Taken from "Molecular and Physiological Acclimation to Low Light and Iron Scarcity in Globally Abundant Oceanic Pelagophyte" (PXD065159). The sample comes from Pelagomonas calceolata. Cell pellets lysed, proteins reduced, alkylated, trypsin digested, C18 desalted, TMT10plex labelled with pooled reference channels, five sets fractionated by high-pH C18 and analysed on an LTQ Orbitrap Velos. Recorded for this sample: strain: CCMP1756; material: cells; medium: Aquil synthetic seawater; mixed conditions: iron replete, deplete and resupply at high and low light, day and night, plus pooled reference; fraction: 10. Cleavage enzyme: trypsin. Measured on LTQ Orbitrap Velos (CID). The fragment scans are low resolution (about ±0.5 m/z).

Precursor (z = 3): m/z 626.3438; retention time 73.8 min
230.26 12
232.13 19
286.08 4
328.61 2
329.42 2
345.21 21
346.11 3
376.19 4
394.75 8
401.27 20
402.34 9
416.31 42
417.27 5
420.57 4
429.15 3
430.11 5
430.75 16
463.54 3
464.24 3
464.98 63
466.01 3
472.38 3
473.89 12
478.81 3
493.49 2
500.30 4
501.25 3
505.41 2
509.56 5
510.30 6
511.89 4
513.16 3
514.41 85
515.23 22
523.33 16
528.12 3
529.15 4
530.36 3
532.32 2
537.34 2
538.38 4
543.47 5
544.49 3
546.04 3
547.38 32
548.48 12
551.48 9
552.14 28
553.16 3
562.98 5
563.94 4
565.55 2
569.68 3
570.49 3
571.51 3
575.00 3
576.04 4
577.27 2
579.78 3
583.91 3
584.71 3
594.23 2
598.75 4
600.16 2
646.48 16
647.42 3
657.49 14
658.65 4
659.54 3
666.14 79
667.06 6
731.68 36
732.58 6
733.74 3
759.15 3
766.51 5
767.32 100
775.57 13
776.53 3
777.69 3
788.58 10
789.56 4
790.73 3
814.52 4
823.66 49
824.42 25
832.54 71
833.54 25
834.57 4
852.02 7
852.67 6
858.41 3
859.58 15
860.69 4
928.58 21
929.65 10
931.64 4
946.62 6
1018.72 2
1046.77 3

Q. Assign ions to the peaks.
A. 232.13 -> y2 +GR | 345.21 -> y3 +I | 416.31 -> y4 +A | 547.38 -> y5 +M | 646.48 -> y6 +V | 775.57 -> y7 +E | 832.54 -> y8 +G | 931.64 -> y9 +V | 657.49 -> b5 | 788.58 -> b6 +M | 859.58 -> b7 +A | 946.62 -> b8 +S | 473.89 -> b8^2 | 523.33 -> b9^2 +V | 552.14 -> b10^2 +G | 666.14 -> b12^2 +EV | 731.68 -> b13^2 +M | 767.32 -> b14^2 +A | 823.66 -> b15^2 +I | 928.58 -> b8-H2O | 464.98 -> b8-H2O^2 | 514.41 -> b9-H2O^2 | 417.27 -> y4+i | 548.48 -> y5+i | 647.42 -> y6+i | 658.65 -> b5+i | 776.53 -> y7+i | 789.56 -> b6+i | 833.54 -> y8+i | 860.69 -> b7+i | 929.65 -> b8-H2O+i

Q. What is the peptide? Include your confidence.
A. (tmt)-VLGSAMASVGEVMAIGR (high, 99%)

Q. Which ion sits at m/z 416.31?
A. m/z 416.31 is labelled y4, which refers to the last 4 residues (AIGR), charge 1+.

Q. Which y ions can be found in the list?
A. y2, y3, y4, y5, y6, y7, y8 and y9.

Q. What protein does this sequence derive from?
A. Carbamoyl phosphate synthase arginine-specific large chain (PECAL_2P09950, A0A8J2SHG6), residues 840 to 856.

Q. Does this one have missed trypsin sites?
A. There are none.